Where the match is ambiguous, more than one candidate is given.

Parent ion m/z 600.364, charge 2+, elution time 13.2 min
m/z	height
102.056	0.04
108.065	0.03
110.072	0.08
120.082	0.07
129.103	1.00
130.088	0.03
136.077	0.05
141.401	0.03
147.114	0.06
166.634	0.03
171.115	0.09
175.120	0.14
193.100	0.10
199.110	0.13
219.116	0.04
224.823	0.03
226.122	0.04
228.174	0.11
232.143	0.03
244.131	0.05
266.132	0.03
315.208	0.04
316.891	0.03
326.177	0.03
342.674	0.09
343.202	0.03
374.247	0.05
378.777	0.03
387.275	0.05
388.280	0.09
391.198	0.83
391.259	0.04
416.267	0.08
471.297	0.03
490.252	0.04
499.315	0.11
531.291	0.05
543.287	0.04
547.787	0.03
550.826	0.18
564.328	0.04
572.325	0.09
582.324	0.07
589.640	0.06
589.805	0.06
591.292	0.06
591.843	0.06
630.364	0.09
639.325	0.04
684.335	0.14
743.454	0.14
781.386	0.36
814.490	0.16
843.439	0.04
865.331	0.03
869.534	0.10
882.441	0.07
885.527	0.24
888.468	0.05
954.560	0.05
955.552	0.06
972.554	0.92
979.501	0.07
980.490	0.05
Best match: VKSAALVDIQR
Assignment confidence: very strong
Close rivals: none found
Modified residues: none | Molecular formula: C52H94N16O16 | Calculated monoisotopic mass: 1198.7034 Da | Bond coverage: 9 of 10 | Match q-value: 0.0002 | Protein: ATP synthase subunit b (atpF, A0A8S0X330) | Position in protein: 103-113 | Order taken from the database: I9-Q10
Fragment matches: y1 175.120 | y3 416.267 | y4 531.291 | y5 630.364 | y6 743.454 | y7 814.490 | y8 885.527 | y9 972.554 | y10++ 550.826 | b2 228.174 | b3 315.208 | y9-H2O 954.560 | precursor-NH3++ 591.843 | int SAAL 343.202

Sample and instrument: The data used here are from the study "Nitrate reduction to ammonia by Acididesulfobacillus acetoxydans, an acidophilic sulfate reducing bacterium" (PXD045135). Source organism: Acididesulfobacillus acetoxydans. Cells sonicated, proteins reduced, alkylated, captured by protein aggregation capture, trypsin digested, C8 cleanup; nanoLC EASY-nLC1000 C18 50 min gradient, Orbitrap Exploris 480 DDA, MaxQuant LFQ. Sample details: strain: DSM 29876; material: cells; medium: anoxic basal medium with glycerol and yeast extract; time: mid-exponential phase; treatment: nitrate as electron acceptor (20 mM nitrate). Digestion: trypsin. Data were collected with HCD fragmentation on Orbitrap Exploris 480.